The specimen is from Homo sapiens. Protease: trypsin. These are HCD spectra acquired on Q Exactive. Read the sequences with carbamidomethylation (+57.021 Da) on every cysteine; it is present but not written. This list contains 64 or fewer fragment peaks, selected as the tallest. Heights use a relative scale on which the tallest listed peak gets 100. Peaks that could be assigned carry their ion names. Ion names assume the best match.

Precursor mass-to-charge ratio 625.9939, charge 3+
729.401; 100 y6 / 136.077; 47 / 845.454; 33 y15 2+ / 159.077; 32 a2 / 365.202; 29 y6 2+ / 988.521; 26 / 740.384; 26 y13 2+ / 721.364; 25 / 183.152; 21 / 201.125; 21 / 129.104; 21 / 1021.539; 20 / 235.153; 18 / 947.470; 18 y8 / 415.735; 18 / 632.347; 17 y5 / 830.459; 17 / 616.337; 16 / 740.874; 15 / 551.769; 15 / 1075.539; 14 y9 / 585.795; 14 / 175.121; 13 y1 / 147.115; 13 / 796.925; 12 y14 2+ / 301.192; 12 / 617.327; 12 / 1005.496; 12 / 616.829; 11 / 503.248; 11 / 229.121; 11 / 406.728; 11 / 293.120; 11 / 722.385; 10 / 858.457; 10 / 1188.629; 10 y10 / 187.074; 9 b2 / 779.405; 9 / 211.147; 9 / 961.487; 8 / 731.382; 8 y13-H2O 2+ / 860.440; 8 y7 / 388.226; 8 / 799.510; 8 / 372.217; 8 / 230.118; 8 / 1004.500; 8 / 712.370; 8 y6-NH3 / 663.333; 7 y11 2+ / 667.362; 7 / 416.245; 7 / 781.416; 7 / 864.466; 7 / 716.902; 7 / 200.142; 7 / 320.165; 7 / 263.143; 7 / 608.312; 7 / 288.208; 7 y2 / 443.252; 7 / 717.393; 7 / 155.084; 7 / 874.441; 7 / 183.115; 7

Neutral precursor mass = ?
Neutral mass: 1874.960 Da; formula: (m/z − 1.00728) × 3.

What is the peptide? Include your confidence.
DAPIGPHLQSMPSEQIR
Confidence: confident, 99%

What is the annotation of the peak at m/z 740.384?
Peak m/z 740.384 -> y13 2+: the last 13 residues (GPHLQSMPSEQIR), charge 2+.

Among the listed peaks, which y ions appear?
y1, y2, y5, y6, y7, y8, y9, y10, y11, y13, y14 and y15.